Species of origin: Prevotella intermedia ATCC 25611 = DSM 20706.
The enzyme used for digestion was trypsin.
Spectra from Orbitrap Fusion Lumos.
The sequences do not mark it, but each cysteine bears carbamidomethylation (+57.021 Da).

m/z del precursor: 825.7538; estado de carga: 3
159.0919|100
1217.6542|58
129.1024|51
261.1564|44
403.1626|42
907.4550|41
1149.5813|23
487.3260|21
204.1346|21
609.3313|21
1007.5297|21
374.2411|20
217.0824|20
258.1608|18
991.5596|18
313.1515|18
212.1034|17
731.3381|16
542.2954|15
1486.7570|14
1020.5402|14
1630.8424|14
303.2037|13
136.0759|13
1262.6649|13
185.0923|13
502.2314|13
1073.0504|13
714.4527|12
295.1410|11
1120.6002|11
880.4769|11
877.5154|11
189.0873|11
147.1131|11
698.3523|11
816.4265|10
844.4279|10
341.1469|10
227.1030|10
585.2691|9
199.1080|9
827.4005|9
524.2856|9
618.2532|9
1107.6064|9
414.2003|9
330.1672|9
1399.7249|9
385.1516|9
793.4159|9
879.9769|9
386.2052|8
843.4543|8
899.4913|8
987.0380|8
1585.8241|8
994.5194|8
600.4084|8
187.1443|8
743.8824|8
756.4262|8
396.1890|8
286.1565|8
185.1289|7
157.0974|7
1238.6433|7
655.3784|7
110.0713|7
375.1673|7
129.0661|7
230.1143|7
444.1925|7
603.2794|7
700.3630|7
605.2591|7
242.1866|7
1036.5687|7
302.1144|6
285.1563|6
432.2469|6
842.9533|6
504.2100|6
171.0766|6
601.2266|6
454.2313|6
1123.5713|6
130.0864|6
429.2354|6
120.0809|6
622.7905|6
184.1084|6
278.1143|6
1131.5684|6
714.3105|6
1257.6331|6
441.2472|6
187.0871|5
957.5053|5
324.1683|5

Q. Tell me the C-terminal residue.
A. Lysine, K.

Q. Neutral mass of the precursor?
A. Multiplying (m/z − 1.00728) by 3 gives a neutral mass of 2474.240 Da.

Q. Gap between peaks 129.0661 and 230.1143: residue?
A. The distance between the peaks is 101.0482, which fits the residue mass of threonine (T), 101.0477.

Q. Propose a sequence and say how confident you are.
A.
#1 AGTTMSELVVSHIELPNYTEVGK | almost certain

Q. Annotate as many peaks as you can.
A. 110.07: immonium H | 129.07: b2+ | 129.10: y1-H2O+ | 130.09: y1-NH3+ | 136.08: immonium Y | 147.11: y1+ | 204.13: y2+ | 212.10: b3-H2O+ | 230.11: b3+ | 303.20: y3+ | 313.15: b4-H2O+ | 324.17: int VSH | 330.17: int SEL | 375.17: int PNY | 429.24: int SELV | 432.25: y4+ | 444.19: b5-H2O+ | 454.23: y8++ | 605.26: int PNYTE | 700.36: y12++ | 743.88: y13++ | 793.42: y14++ | 842.95: y15++ | 843.45: y15++ M+1 | 899.49: y16++ | 907.46: y8+ | 1007.53: y18++ | 1020.54: y9+ | 1073.05: y19++ | 1123.57: y20++ | 1131.57: y10-H2O+ | 1149.58: y10+ | 1262.66: y11+ | 1399.72: y12+ | 1486.76: y13+ | 1585.82: y14+

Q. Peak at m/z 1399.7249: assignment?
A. The ion y12+ gives the peak at m/z 1399.7249; it corresponds to the last 12 residues (HIELPNYTEVGK), charge 1+.

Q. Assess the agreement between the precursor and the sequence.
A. Referenced to the computed m/z of 825.7527, the error is +1.3 ppm.

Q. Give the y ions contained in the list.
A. y1, y2, y3, y4, y8, y9, y10, y11, y12, y13, y14, y15, y16, y18, y19 and y20.

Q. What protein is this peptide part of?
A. Hemin-binding protein (PIOMA14_I_1548, A0A0S3UKL2), residues 207 to 229 (other genes whose proteins hold it: 7).